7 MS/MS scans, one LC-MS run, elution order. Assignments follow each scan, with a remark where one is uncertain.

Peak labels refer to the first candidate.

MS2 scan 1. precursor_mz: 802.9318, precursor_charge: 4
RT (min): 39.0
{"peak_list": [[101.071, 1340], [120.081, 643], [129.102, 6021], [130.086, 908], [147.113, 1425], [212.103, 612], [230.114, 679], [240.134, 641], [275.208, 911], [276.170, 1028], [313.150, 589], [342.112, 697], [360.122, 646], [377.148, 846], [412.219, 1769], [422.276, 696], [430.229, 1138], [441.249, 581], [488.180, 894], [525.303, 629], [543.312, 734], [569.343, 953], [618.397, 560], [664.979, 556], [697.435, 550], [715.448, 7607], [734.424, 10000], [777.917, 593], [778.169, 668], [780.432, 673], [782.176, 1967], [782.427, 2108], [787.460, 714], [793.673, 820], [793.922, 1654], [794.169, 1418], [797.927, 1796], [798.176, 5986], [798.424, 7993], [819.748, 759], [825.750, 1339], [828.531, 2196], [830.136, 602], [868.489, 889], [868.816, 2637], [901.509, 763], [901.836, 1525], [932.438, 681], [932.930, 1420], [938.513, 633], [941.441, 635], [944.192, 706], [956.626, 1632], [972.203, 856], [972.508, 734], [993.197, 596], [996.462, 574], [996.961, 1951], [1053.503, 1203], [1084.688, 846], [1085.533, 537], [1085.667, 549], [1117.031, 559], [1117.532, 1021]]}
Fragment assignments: 147.11: y1 +K; 275.21: y2 +K; 422.28: y3 +F; 618.40: y5 +PV; 715.45: y6 +P; 828.53: y7 +L; 956.63: y8 +K; 1084.69: y9 +Q; 830.14: y21(3+); 868.49: y22(3+) +D; 901.51: y23(3+) +V; 944.19: y24(3+) +Q; 993.20: y25(3+) +M(ox); 230.11: b2 +QT; 377.15: b3 +M(ox); 941.44: b16(2+); 129.10: y1-18; 130.09: y1-17; 212.10: b2-18; 313.15: b3-64; 360.12: b3-17; 488.18: b4-17; 932.44: b16-18(2+); 932.93: b16-17(2+); 996.46: b17-18(2+); 996.96: b17-17(2+); 1053.50: b18-17(2+); 1117.03: b19-18(2+); 1117.53: b19-17(2+); 101.07: a1; 797.93: precursor-18(4+); 798.18: precursor-17(4+); 276.17: internal-FK; 441.25: internal-PPVF; 569.34: internal-PPVFK; 120.08: imm. F; 798.42: precursor-17(4+) M+1; 868.82: y22(3+) M+1; 901.84: y23(3+) M+1
ID: QTM(ox)QVDEHARPQTTLEQLQKLPPVFKK selected as M+2
How sure: 0.98
Calculated mass: 3205.6918 Da | Organism: Homo sapiens | Neutral mass: 3207.698 Da (M+2 peak) | Stretches of unproven order: Q1-T2, E7-E16, Q17-L18, P23-V24

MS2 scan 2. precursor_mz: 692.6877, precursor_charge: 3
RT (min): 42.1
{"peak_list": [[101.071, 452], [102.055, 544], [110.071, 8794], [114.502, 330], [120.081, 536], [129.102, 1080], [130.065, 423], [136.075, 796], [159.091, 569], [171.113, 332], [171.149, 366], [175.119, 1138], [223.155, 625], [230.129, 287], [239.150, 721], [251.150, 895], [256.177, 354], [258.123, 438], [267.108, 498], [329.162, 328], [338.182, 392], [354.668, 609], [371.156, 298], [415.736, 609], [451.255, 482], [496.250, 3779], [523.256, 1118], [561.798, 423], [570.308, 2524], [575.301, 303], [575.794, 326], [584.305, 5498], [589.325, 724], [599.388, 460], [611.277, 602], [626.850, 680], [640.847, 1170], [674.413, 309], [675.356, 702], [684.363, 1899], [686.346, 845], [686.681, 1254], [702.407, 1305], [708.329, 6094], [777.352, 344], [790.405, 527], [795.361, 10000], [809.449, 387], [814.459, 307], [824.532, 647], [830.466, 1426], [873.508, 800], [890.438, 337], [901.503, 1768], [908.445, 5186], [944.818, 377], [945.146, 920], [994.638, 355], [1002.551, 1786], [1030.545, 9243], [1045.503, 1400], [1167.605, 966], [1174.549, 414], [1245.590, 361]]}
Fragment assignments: 175.12: y1 +R; 338.18: y2 +Y; 496.25: y4 +AS; 611.28: y5 +D; 708.33: y6 +P; 354.67: y6(2+); 795.36: y7 +S; 908.45: y8 +L; 1045.50: y9 +H; 523.26: y9(2+); 1174.55: y10 +E; 1245.59: y11 +A; 256.18: b2 +VR; 589.33: b4 +FW; 702.41: b5 +L; 830.47: b6 +Q; 415.74: b6(2+); 901.50: b7 +A; 451.26: b7(2+); 1030.55: b8 +E; 1167.61: b9 +H; 584.31: b9(2+); 640.85: b10(2+) +L; 684.36: b11(2+) +S; 790.41: b13(2+) +PD; 777.35: y7-18; 890.44: y8-18; 239.15: b2-17; 120.08: b2-17(2+); 575.30: b9-18(2+); 575.79: b9-17(2+); 675.36: b11-18(2+); 674.41: a5; 873.51: a7; 1002.55: a8; 686.35: precursor-18(3+); 686.68: precursor-17(3+); 223.16: internal-HL-28; 251.15: internal-HL; 267.11: internal-EH; 371.16: internal-SPDA; 101.07: imm. Q; 102.06: imm. E; 110.07: imm. H; 136.08: imm. Y; 159.09: imm. W
ID: VRFWLQAEHLSPDASYR selected as M+1
How sure: 0.99
Calculated mass: 2074.0385 Da | Organism: Homo sapiens | Neutral mass: 2075.041 Da (M+1 peak) | Stretches of unproven order: V1-R2, F3-W4, A14-S15

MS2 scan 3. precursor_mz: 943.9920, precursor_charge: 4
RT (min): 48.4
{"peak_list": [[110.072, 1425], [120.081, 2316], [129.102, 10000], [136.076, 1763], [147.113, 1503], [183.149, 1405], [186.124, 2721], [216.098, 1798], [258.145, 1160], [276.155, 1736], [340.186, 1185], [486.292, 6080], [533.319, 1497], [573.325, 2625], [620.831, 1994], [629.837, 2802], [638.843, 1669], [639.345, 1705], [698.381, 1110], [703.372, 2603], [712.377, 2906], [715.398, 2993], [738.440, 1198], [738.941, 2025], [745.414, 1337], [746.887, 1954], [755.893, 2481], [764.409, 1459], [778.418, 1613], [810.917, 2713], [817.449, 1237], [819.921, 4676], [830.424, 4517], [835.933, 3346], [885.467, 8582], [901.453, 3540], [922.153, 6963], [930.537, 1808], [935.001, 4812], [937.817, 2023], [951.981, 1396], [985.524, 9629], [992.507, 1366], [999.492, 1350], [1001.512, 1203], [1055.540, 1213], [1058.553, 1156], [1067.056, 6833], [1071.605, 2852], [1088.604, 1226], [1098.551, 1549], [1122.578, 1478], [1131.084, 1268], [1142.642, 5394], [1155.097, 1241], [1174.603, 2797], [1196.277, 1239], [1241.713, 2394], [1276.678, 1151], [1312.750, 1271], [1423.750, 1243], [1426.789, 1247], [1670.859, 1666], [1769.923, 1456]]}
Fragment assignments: 147.11: y1 +K; 276.16: y2 +E; 486.29: y4 +PL; 573.33: y5 +S; 715.40: y7 +AA; 830.42: y8 +D; 1071.61: y10 +KI; 1142.64: y11 +A; 1241.71: y12 +V; 1312.75: y13 +A; 1426.79: y14 +N; 778.42: y15(2+) +E; 1670.86: y16 +D; 835.93: y16(2+); 1769.92: y17 +V; 885.47: y17(2+); 935.00: y18(2+) +V; 985.52: y19(2+) +T; 1067.06: y20(2+) +Y; 1131.08: y21(2+) +Q; 1174.60: y22(2+) +S; 186.12: b2 +GK; 533.32: b5 +PIH; 817.45: b7 +HF; 930.54: b8 +L; 1088.60: b10 +GT; 1276.68: b12 +ST; 638.84: b12(2+); 1423.75: b13 +F; 712.38: b13(2+); 755.89: b14(2+) +S; 819.92: b15(2+) +Q; 901.45: b16(2+) +Y; 951.98: b17(2+) +T; 1001.51: b18(2+) +V; 129.10: y1-18; 258.15: y2-18; 1122.58: y21-17(2+); 629.84: b12-18(2+); 703.37: b13-18(2+); 746.89: b14-18(2+); 810.92: b15-18(2+); 992.51: b18-18(2+); 216.10: internal-SQ; 340.19: internal-PLE; 745.41: internal-PIHHFL; 110.07: imm. H; 120.08: imm. F; 136.08: imm. Y; 639.35: b12(2+) M+1
ID: GKPIHHFLGTSTFSQYTVVDENAVAKIDAASPLEK selected as M+2
How sure: 0.99
Calculated mass: 3769.9315 Da | Organism: Homo sapiens | Neutral mass: 3771.939 Da (M+2 peak) | Stretches of unproven order: G1-K2, P3-H5, H6-F7, G9-T10, S11-T12, K26-I27, P32-L33

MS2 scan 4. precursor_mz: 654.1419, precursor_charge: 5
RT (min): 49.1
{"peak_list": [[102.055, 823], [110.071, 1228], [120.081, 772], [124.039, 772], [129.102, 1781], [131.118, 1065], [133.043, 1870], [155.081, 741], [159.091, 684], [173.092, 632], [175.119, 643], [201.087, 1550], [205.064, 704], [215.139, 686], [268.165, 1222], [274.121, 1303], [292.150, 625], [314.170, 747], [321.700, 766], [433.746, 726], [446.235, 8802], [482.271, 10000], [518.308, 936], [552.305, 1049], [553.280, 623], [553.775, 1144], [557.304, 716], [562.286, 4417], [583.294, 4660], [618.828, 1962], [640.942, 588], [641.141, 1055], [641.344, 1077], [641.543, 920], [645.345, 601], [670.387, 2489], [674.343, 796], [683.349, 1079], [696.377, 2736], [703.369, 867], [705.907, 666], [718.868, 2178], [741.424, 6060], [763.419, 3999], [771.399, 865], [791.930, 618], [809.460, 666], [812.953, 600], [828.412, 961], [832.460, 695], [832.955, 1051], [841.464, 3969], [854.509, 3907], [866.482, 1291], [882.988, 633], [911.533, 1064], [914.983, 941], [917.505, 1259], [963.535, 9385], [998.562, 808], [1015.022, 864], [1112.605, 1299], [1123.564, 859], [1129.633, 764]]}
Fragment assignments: 175.12: y1 +R; 446.24: y4 +PSS; 583.29: y5 +H; 292.15: y5(2+); 696.38: y6 +L; 809.46: y7 +L; 866.48: y8 +G; 433.75: y8(2+); 963.54: y9 +P; 482.27: y9(2+); 1123.56: y10 +C(cam); 562.29: y10(2+); 618.83: y11(2+) +L; 683.35: y12(2+) +E; 718.87: y13(2+) +A; 557.30: b5; 670.39: b6 +L; 741.42: b7 +A; 854.51: b8 +L; 911.53: b9 +G; 998.56: b10 +S; 1112.61: b11 +N; 705.91: b14(2+) +KLG; 763.42: b15(2+) +D; 812.95: b16(2+) +V; 841.46: b17(2+) +G; 914.98: b18(2+) +M(ox); 1015.02: b20(2+) +AE; 553.28: y10-18(2+); 553.78: y10-17(2+); 674.34: y12-18(2+); 832.46: b17-18(2+); 832.96: b17-17(2+); 640.94: precursor-64(5+); 155.08: internal-PG; 173.09: internal-AE-28; 201.09: internal-AE; 205.06: internal-GM(ox); 268.17: internal-PGL; 274.12: internal-LC(cam); 314.17: internal-ELA; 518.31: internal-PGLLH; 102.06: imm. E; 110.07: imm. H; 133.04: imm. C(cam); 641.14: precursor-64(5+) M+1; 641.34: precursor-64(5+) M+2; 641.54: precursor-64(5+) M+3
ID: ASLRELALGSNKLGDVGM(ox)AELC(cam)PGLLHPSSR selected as M+2
How sure: 0.99
Calculated mass: 3263.6755 Da | Organism: Homo sapiens | Neutral mass: 3265.673 Da (M+2 peak) | Stretches of unproven order: A1-E5, K12-G14, P28-S30

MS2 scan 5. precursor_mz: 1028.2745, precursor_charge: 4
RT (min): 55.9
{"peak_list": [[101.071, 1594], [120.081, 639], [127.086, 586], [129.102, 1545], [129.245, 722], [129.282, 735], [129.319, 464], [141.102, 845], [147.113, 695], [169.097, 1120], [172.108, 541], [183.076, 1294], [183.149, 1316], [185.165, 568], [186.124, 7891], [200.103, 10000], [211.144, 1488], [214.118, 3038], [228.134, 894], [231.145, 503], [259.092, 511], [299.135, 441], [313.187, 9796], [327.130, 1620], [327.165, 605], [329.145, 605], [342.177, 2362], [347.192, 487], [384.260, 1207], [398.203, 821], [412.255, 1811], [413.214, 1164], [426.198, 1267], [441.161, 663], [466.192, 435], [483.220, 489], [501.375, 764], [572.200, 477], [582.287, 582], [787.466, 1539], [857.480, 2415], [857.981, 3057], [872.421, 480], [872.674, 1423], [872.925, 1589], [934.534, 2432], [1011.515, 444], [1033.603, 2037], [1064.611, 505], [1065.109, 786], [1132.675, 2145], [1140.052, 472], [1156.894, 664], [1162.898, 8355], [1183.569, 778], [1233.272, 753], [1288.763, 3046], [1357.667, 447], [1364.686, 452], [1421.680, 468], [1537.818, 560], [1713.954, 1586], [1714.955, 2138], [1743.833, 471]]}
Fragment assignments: 147.11: y1 +K; 347.19: y3 +AE; 1140.05: y21(2+); 1183.57: y22(2+) +S; 1421.68: y26(2+); 1743.83: y32(2+); 1162.90: y32(3+); 200.10: b2 +AQ; 313.19: b3 +L; 412.26: b4 +V; 129.10: y1-18; 183.08: b2-17; 172.11: a2; 384.26: a4; 101.07: imm. Q; 120.08: imm. F
ID: AQLVPLPPSTYVEFTVSGTDC(cam)VAKEATEAAKC(cam)NLLAEK selected as M+2
How sure: 0.60
Runners-up: other [0.40]
Neutral mass: 4109.069 Da (M+2 peak)

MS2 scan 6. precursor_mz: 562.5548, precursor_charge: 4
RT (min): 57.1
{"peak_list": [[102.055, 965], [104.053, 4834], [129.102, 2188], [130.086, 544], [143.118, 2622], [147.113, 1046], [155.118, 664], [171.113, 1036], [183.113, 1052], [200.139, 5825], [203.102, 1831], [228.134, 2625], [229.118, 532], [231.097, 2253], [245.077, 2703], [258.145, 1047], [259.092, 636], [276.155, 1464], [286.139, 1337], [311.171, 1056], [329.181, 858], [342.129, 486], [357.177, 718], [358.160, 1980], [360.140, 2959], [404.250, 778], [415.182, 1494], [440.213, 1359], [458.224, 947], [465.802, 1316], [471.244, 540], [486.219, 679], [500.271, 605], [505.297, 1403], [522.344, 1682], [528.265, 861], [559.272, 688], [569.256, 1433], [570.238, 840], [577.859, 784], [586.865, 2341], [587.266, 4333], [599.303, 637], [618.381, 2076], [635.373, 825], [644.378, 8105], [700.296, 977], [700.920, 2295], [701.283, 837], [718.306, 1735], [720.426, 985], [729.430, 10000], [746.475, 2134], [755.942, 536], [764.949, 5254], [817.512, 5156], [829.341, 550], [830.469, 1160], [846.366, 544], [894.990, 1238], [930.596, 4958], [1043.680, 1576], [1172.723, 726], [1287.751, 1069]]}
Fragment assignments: 147.11: y1 +K; 276.16: y2 +E; 404.25: y3 +K; 505.30: y4 +T; 618.38: y5 +L; 746.48: y6 +K; 817.51: y7 +A; 930.60: y8 +I; 465.80: y8(2+); 1043.68: y9 +I; 522.34: y9(2+); 1172.72: y10 +E; 586.87: y10(2+); 1287.75: y11 +D; 644.38: y11(2+); 700.92: y12(2+) +L; 729.43: y13(2+) +G; 764.95: y14(2+) +A; 830.47: y15(2+) +M; 894.99: y16(2+) +E; 228.13: b2 +NL; 329.18: b3 +T; 458.22: b4 +E; 587.27: b5 +E; 718.31: b6 +M; 846.37: b8 +AG; 129.10: y1-18; 130.09: y1-17; 258.15: y2-18; 577.86: y10-18(2+); 635.37: y11-18(2+); 720.43: y13-18(2+); 755.94: y14-18(2+); 311.17: b3-18; 440.21: b4-18; 569.26: b5-18; 570.24: b5-17; 700.30: b6-18; 701.28: b6-17; 829.34: b8-17; 200.14: a2; 559.27: a5; 143.12: internal-GL-28; 171.11: internal-GL; 203.10: internal-TE-28; 229.12: internal-LD; 231.10: internal-TE; 245.08: internal-DE; 259.09: internal-EE; 286.14: internal-GLD; 342.13: internal-TEE-18; 357.18: internal-AGLD; 358.16: internal-LDE; 360.14: internal-TEE; 415.18: internal-GLDE; 471.24: internal-LDEI; 102.06: imm. E; 104.05: imm. M
ID: NLTEEMAGLDEIIAKLTKEK selected as M+1
How sure: 0.99
Calculated mass: 2245.1875 Da | Neutral mass: 2246.190 Da (M+1 peak) | Stretches of unproven order: N1-L2

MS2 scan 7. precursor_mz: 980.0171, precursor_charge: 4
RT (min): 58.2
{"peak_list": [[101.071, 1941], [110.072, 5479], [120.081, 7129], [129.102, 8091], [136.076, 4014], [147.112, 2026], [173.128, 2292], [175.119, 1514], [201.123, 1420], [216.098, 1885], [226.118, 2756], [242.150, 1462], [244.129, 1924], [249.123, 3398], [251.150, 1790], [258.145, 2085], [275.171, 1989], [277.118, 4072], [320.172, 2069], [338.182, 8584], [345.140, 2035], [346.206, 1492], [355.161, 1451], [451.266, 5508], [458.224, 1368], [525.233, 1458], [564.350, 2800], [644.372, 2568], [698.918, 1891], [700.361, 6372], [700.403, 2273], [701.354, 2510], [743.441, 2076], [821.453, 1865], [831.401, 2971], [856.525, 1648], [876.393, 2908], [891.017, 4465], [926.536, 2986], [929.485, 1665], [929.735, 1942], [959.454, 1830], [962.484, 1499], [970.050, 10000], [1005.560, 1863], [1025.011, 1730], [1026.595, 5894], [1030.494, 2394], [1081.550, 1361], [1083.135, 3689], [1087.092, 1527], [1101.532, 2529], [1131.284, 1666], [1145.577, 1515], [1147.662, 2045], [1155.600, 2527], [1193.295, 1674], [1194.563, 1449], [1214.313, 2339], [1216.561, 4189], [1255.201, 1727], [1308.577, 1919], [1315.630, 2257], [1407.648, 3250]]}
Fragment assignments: 147.11: y1 +K; 275.17: y2 +Q; 644.37: y6; 743.44: y7 +V; 856.53: y8 +I; 698.92: y13(2+); 891.02: y17(2+); 926.54: y18(2+) +A; 970.05: y19(2+) +S; 1026.60: y20(2+) +I; 1083.14: y21(2+) +L; 1147.66: y22(2+) +E; 1255.20: y24(2+) +SQ; 1131.28: y33(3+); 277.12: b2 +FE; 525.23: b4 +FT; 1308.58: b12; 1407.65: b13 +V; 876.39: b16(2+) +SQE; 129.10: y1-18; 258.15: y2-17; 249.12: a2; 216.10: internal-SAG; 226.12: internal-GVS-18; 242.15: internal-AGL; 244.13: internal-GVS; 345.14: internal-SQE; 458.22: internal-SQEL; 101.07: imm. Q; 120.08: imm. F
ID: FEFTPGRDTAEGVSQELISAGLVDGRDLVIVAANLQK selected as M+1
How sure: 0.90
Calculated mass: 3915.0378 Da | Organism: Homo sapiens | Neutral mass: 3916.039 Da (M+1 peak) | Stretches of unproven order: F1-E2, F3-T4, P5-G12, S14-Q15, G21-D24, G25-V29, A32-L35

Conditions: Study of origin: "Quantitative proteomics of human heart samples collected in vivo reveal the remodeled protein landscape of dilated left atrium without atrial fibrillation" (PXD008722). Material from Homo sapiens was analysed. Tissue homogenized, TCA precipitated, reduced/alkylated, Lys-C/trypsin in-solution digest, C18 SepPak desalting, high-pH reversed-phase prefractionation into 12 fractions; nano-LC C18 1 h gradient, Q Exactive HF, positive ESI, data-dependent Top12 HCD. Conditions of this sample: material: right atrium biopsy; clinical group: mitral valve regurgitation; fraction: 5. Protease for the digest: trypsin. Fragmentation was done with HCD.